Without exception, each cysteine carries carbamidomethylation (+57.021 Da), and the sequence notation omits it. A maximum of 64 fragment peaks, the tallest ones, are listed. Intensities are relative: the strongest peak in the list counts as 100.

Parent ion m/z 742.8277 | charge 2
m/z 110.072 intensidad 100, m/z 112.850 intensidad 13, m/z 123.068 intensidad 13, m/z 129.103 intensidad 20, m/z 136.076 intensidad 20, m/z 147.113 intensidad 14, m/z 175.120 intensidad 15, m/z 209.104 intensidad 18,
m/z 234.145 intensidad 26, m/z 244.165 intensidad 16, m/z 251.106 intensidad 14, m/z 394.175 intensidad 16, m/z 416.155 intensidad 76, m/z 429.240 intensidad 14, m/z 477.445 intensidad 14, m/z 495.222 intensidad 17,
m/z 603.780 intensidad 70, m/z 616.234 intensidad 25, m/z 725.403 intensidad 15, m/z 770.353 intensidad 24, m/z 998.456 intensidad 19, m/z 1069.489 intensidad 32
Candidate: DYHAEVFQTCSK
Reliability: almost certain
Modifications: only the fixed ones
Elemental formula: C64H93N17O22S
Theoretical neutral mass: 1483.6402 Da
Precursor error: +0.4 ppm
Share of listed intensity explained: 81%
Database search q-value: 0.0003
Protein match: Enoyl-CoA hydratase domain-containing protein 3, mitochondrial (ECHDC3, Q96DC8)
Residues: 119-130
Organism: Homo sapiens
Order not fixed by the main ion series: D1-Y2, F7-Q8
Assignments: imm(H) at 110.07, y1-H2O at 129.10, imm(Y) at 136.08, y1 at 147.11, HA internal at 209.10, y2 at 234.15, y3 at 394.18, b3 at 416.16, y4 at 495.22, y10^2 at 603.78, b5 at 616.23, y6 at 770.35, y8 at 998.46, y9 at 1069.49

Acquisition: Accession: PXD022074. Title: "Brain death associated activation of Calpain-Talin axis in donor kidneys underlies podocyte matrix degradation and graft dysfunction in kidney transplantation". Species of origin: Homo sapiens. For digestion, trypsin was used. The spectra were recorded on Q Exactive HF.